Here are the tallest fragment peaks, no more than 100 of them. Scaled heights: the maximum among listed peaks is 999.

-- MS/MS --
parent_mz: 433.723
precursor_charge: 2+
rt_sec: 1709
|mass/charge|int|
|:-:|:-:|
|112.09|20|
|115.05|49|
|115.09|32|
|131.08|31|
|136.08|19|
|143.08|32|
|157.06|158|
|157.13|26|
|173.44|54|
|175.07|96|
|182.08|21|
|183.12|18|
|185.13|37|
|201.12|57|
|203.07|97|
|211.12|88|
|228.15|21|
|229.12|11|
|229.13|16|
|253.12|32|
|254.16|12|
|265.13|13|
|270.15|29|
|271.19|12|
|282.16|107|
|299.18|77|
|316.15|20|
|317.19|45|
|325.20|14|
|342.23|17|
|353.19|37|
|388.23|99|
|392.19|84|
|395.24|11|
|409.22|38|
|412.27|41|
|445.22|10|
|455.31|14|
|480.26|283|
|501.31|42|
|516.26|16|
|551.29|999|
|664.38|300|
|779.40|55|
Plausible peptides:
#1 SDIAARAY, 0.99
Modifications: none
Calculated monoisotopic mass: 865.4294 Da
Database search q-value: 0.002
From protein: Vacuolar protein sorting-associated protein 16 homolog (VPS16, Q9H269)
Protein positions: 520-527
Organism: Homo sapiens
Measured neutral mass: 865.431 Da
Annotation: 112.09 is imm R-NH3; 115.09 is int AA-CO; 136.08 is imm Y; 143.08 is int AA; 157.13 is int IA-CO; 175.07 is a2; 182.08 is y1; 185.13 is int IA; 201.12 is int DI-CO; 203.07 is b2; 228.15 is int AR; 229.12 is int DI; 253.12 is y2; 299.18 is int AAR; 316.15 is b3; 392.19 is y3-NH3; 409.22 is y3; 412.27 is int IAAR; 480.26 is y4; 551.29 is y5; 664.38 is y6; 779.40 is y7

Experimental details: Taxonomy: Homo sapiens. The peptides under study were measured in the absence of a protease digestion step. The instrument was Orbitrap Fusion.